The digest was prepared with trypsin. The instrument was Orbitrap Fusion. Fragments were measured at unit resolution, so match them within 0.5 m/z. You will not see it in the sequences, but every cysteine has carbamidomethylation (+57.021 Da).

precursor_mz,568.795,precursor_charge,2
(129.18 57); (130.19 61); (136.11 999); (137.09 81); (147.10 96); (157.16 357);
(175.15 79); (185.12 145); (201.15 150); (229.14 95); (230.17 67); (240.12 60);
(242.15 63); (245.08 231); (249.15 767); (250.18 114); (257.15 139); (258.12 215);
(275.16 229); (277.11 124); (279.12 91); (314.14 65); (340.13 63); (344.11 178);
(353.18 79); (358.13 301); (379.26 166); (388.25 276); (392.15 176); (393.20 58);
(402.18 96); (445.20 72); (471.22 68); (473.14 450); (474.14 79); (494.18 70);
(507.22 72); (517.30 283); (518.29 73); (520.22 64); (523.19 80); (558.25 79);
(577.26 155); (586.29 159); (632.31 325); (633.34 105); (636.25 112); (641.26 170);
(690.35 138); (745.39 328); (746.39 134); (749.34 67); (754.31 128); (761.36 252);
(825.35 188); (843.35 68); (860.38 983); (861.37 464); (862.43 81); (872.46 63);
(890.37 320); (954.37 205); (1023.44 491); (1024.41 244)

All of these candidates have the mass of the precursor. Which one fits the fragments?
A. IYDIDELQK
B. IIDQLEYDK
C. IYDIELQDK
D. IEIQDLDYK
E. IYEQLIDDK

IYDIDELQK (A).

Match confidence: 99%
Labelled peaks: y1 147.10; y2 275.16; y3 388.25; y4 517.30; y5 632.31; y6 745.39; y7 860.38; y8 1023.44; b2 277.11; b3 392.15; b6 749.34; b7 862.43; y1-H2O 129.18; y1-NH3 130.19; y2-H2O 257.15; y2-NH3 258.12; y7-NH3 843.35; a2 249.15; imm(Y) 136.11; b3 isotope 393.20; y4 isotope 518.29; y5 isotope 633.34; y6 isotope 746.39; y7 isotope 861.37; y8 isotope 1024.41